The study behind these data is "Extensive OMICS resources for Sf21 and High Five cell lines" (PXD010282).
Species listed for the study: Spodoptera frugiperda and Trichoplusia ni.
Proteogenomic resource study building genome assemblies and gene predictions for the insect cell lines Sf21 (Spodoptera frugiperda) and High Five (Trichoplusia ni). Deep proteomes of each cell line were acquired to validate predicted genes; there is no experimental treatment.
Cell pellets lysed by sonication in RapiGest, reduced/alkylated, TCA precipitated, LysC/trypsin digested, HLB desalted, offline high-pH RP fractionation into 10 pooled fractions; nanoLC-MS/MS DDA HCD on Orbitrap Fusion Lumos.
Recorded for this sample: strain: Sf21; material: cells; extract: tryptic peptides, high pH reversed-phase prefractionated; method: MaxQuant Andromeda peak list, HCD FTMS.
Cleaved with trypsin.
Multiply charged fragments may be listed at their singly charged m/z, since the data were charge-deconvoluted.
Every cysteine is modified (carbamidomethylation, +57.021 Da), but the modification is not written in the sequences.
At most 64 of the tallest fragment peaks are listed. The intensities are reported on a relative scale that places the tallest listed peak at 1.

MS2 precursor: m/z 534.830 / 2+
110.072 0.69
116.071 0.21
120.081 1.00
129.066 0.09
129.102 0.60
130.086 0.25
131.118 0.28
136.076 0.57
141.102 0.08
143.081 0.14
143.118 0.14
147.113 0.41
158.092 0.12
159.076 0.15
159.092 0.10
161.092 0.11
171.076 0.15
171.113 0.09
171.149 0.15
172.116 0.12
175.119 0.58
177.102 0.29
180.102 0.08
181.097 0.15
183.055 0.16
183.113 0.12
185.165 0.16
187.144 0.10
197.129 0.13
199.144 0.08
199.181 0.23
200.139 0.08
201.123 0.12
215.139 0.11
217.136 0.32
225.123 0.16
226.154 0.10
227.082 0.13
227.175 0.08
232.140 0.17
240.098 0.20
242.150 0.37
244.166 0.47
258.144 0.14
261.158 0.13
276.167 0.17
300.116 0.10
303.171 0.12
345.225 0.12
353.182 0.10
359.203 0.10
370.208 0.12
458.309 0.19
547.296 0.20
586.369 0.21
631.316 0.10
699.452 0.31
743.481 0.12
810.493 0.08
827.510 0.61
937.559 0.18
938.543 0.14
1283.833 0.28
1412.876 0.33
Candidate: IQQLQLLGR (near certain)
Elemental formula: C47H85N15O13
Theoretical neutral mass: 1067.6451 Da
Matched intensity: 23%
Bonds covered: 7 of 8
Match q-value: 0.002
Order not shown by the fragments: I1-Q2
Assignments: 175.119 y1+, 232.140 y2+, 345.225 y3+, 458.309 y4+, 586.369 y5+, 699.452 y6+, 827.510 y7+, 242.150 b2+, 370.208 b3+, 158.092 y1-NH3+, 938.543 y8-NH3+, 225.123 b2-NH3+, 353.182 b3-NH3+